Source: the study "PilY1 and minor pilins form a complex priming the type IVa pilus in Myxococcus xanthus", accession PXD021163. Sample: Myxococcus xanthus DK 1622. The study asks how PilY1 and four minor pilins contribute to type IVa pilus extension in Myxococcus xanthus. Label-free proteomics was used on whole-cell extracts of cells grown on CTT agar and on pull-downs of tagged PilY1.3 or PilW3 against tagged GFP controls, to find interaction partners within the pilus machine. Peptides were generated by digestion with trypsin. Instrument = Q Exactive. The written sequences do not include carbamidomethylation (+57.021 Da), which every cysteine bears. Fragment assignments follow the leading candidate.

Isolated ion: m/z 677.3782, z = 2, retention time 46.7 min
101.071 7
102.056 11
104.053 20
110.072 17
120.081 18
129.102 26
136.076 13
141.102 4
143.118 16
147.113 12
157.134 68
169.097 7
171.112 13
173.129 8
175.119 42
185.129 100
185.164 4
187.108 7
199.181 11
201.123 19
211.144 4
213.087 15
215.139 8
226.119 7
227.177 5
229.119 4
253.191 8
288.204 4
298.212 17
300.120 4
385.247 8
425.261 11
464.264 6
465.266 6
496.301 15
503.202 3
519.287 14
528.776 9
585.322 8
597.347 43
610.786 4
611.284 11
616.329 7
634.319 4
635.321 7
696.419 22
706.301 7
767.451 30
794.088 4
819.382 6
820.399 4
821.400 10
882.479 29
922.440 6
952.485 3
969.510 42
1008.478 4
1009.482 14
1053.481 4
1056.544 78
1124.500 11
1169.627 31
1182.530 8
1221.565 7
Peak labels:
ion	m/z
imm(H)	110.072
int(AV-CO)	143.118
a2	157.134
int(AV)	171.112
int(LS-CO)	173.129
y1	175.119
b2	185.129
int(LL-CO)	199.181
int(LS)	201.123
int(LL)	227.177
y2	288.204
b3	298.212
b4	385.247
y3	425.261
y4	496.301
y10++	528.776
y11++	585.322
y5	597.347
y6	696.419
y7	767.451
y8	882.479
y9-NH3	952.485
y9	969.510
y10	1056.544
y11	1169.627
Possible identities:
1. ALLSSDAVTAHIR	confident, 99%
Formula: C58H100N18O19 | Theoretical neutral mass: 1352.7412 Da | Intensity explained: 67% | Bonds covered: 11 of 12 | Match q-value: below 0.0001 | Source protein: Phosphotransferase (MXAN_1290, Q1DCS6) | Taxon: Myxococcus xanthus | Stretches of unproven order: A1-L2